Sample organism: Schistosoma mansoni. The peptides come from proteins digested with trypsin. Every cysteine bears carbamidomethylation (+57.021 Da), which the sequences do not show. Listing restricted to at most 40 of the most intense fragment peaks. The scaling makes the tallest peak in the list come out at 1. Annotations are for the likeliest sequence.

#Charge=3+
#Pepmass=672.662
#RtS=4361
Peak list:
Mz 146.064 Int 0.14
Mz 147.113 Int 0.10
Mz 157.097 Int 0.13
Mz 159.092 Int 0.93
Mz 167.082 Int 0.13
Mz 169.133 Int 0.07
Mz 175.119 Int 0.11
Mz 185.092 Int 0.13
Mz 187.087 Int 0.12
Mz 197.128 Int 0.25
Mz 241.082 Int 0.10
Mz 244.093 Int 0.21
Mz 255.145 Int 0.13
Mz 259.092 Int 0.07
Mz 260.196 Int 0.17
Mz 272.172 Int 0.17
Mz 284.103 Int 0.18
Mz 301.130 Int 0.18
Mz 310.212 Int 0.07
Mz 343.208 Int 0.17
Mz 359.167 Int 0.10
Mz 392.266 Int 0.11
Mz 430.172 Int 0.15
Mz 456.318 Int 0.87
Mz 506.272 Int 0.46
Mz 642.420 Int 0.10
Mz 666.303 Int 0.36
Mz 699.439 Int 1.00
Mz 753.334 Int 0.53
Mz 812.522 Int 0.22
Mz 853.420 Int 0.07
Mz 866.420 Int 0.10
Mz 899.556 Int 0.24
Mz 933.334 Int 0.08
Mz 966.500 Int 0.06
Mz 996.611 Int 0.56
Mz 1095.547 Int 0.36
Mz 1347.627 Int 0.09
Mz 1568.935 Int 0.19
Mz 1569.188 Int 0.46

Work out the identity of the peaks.
147.113 y1 +K, 260.196 y2 +I, 456.318 y4 +PV, 642.420 y6 +SV, 699.439 y7 +G, 812.522 y8 +L, 899.556 y9 +S, 996.611 y10 +P, 933.334 b7, 146.064 a1, 157.097 internal SP-CO, 167.082 internal SP-H2O, 169.133 internal VP-CO, 185.092 internal SP, 197.128 internal VP, 244.093 internal NE, 301.130 internal WN, 310.212 internal PVI, 430.172 internal WNE, 159.092 W immonium

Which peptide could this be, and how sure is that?
1) (+42.01)-MWNESNESPSLGSVPVIK	0.99
Likely co-fragmented peptide: RSDFLYALEHDVKPAFGASEEELSCYAPR, charge 5, m/z 672.32; its peaks: 175.119 y1, 272.172 y2, 343.208 y3, 359.167 b3, 506.272 y4, 666.303 y5, 753.334 y6, 853.420 b7, 866.420 y7, 966.500 b8, 1095.547 b9, 1347.627 b11